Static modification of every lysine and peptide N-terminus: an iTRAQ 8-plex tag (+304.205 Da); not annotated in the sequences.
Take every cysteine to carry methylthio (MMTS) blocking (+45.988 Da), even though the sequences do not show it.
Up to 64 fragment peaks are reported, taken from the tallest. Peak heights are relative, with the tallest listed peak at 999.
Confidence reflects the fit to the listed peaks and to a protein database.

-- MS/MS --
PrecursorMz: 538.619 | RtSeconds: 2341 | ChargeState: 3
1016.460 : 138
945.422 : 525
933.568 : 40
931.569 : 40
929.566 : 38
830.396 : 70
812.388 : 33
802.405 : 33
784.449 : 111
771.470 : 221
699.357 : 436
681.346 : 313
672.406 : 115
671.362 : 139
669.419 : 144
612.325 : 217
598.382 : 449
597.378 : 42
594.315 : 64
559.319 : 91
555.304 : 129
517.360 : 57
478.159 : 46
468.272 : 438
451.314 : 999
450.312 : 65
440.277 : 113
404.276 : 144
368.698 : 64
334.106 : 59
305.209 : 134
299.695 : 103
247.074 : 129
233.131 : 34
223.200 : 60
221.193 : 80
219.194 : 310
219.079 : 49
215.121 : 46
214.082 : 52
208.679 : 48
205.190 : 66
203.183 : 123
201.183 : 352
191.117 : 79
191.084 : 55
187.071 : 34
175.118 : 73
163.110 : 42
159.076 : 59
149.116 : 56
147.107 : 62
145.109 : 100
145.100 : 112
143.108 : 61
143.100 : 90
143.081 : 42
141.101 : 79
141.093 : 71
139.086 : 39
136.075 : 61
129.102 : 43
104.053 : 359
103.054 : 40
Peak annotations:
451.314 → y1
945.422 → b6
598.382 → y2
468.272 → b1
699.357 → b4
104.053 → immonium M
681.346 → b4-H2O
612.325 → b3
669.419 → y3
671.362 → a4
1016.460 → b7
305.209 → whole tag
247.074 → internal-MD
555.304 → b2
440.277 → a1
784.449 → y4
299.695 → y2^2
830.396 → b5
594.315 → b3-H2O
136.075 → immonium Y
159.076 → internal-DA-CO
334.106 → internal-SMD
191.084 → internal-SM-CO
219.079 → internal-SM
187.071 → internal-DA
802.405 → a5
812.388 → b5-H2O
Hits:
  YSGSMDAFK (confidence 0.99)
Mods: only the fixed ones; Calculated monoisotopic mass: 1612.8381 Da; Cleavages seen: 8 of 8; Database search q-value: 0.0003; Neutral mass: 1612.835 Da

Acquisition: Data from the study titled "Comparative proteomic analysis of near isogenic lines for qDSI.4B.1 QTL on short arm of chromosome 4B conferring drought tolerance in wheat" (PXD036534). In terms of species, the sample is from Triticum aestivum. Recorded for this sample: strain: near-isogenic line pair qDSI.4B.1-8; material: flag leaf; time: 7 days after anthesis; fraction: 8. Digested with trypsin. Spectra from Q Exactive HF.